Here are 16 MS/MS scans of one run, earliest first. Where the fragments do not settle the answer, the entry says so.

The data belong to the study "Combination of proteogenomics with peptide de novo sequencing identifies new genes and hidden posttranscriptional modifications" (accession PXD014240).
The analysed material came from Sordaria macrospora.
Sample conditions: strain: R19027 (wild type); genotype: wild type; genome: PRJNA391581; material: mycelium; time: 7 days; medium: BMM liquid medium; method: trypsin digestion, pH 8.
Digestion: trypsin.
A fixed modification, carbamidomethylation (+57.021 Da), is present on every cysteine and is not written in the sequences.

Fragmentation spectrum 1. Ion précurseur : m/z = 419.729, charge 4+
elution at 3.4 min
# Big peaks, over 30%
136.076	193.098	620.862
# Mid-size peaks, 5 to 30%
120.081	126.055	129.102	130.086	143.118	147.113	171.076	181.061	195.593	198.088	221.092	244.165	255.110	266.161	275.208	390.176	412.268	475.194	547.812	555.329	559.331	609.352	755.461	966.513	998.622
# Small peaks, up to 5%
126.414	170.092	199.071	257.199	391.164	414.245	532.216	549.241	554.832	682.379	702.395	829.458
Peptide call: unassigned

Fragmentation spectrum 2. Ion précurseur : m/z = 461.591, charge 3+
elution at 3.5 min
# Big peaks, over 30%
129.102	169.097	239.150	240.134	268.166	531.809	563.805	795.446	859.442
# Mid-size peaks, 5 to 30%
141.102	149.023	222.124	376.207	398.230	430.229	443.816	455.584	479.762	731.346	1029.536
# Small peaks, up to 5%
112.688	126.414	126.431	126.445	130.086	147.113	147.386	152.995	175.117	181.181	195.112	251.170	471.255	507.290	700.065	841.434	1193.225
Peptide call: unidentified

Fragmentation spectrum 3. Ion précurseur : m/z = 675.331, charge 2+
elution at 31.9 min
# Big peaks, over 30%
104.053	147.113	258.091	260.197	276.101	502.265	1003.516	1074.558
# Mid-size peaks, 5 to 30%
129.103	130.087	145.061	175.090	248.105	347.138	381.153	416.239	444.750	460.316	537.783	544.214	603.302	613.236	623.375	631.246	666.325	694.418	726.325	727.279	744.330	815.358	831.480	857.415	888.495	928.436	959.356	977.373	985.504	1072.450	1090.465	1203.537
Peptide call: no reliable match

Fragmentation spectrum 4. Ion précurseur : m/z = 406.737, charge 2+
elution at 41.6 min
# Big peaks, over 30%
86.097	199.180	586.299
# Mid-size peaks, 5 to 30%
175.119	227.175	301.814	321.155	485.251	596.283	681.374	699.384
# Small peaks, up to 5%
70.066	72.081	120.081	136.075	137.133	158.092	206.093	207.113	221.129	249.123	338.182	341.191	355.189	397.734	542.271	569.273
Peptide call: none found

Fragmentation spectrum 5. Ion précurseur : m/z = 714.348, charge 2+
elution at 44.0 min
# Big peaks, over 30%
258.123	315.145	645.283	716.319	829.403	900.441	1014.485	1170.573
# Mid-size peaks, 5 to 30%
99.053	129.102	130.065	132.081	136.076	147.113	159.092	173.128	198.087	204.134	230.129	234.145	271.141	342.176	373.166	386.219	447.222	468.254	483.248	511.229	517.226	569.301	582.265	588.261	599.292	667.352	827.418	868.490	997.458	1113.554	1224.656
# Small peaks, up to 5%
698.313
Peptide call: DKDGQTALYM(+15.99)AAK
Conf.: doubtful
Other possibilities: WASCHSKSLHSK [doubtful]
The evidence is split between these peptides.
Peak identities, assuming the first: 129.102 (y1-H2O), 136.076 (immonium Y), 147.113 (y1), 645.283 (b6), 698.313 (b7-H2O), 716.319 (b7), 829.403 (b8)

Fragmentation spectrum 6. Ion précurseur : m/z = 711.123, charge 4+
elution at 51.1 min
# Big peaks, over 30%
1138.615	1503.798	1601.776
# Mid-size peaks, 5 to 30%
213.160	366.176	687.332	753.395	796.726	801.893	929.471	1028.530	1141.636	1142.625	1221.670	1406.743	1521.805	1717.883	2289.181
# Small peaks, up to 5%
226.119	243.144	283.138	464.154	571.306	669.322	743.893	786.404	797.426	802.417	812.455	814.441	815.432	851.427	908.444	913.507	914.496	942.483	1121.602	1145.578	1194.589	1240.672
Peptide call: none found

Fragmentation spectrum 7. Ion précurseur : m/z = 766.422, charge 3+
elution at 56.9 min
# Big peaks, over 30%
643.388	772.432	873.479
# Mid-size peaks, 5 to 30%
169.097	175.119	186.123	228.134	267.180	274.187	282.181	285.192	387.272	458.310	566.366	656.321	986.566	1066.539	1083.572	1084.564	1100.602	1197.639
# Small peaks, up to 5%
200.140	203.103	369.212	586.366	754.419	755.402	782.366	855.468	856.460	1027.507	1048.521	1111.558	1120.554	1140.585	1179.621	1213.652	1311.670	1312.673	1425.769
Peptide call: no confident match

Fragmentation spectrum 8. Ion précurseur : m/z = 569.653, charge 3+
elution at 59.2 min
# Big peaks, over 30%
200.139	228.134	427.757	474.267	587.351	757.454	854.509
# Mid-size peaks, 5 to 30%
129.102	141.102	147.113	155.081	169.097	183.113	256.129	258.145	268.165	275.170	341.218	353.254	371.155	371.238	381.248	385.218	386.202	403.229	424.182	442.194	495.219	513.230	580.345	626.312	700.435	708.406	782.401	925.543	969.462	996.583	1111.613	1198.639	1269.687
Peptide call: no reliable match

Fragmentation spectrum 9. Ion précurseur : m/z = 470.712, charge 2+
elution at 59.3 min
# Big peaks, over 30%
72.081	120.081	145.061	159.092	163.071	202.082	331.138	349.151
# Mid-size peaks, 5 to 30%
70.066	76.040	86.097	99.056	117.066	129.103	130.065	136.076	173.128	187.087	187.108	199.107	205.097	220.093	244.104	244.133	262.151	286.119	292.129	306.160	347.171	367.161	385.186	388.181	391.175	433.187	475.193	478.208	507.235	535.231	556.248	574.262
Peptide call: not identified

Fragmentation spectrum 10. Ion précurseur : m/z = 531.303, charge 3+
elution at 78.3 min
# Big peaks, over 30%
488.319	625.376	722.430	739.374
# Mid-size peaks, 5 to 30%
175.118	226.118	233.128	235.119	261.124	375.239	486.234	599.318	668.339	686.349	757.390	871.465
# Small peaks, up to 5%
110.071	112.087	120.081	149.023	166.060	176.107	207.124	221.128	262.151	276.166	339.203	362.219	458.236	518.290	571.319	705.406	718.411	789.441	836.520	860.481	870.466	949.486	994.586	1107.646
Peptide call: no peptide assigned

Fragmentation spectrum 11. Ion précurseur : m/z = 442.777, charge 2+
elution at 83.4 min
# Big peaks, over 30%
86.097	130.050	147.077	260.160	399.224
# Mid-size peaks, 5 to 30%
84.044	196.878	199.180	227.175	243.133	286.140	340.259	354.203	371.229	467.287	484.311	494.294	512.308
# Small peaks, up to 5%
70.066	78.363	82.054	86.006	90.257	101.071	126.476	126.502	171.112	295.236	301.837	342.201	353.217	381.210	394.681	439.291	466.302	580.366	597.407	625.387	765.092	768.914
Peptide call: unknown

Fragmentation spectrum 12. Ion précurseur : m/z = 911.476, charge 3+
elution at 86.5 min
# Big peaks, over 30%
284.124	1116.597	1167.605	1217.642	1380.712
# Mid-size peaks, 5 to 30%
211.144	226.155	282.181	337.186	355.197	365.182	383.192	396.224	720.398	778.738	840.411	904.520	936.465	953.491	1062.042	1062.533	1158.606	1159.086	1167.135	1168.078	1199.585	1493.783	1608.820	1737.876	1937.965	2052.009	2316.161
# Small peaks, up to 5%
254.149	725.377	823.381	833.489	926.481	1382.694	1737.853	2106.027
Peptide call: unknown

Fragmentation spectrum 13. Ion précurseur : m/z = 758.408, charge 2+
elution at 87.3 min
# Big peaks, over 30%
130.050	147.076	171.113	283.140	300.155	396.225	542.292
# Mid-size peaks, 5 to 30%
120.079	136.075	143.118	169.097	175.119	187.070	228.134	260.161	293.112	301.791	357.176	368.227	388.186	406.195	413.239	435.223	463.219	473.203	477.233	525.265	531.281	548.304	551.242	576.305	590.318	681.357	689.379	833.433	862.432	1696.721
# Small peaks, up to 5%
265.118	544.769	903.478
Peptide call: none found

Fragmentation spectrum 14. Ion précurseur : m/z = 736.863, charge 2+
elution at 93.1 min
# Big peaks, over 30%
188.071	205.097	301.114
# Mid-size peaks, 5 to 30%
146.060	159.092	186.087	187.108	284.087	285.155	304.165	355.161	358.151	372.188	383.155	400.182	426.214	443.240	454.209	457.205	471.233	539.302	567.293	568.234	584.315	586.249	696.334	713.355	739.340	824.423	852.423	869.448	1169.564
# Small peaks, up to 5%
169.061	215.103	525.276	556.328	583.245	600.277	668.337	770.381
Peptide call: ANERERDLNAER
Conf.: leaning
Peak identities: 169.061 (b2-NH3), 186.087 (b2), 304.165 (y2), 443.240 (a4), 454.209 (b4-NH3), 471.233 (b4), 583.245 (b5-NH3), 584.315 (y5-H2O), 600.277 (b5), 739.340 (b6-NH3), 1169.564 (b10)

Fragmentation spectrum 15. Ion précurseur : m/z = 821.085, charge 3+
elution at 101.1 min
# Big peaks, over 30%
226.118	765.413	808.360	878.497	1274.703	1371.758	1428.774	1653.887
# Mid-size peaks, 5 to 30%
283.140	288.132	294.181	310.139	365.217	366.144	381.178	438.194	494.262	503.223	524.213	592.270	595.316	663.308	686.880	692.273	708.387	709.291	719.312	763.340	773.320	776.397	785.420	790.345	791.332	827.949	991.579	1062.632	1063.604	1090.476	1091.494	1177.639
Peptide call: not identified

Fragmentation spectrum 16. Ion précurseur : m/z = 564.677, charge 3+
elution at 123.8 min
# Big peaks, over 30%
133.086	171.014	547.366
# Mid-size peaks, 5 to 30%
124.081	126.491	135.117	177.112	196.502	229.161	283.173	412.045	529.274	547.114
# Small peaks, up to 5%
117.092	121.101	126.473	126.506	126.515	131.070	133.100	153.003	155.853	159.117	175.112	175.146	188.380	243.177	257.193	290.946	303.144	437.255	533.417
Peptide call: unassigned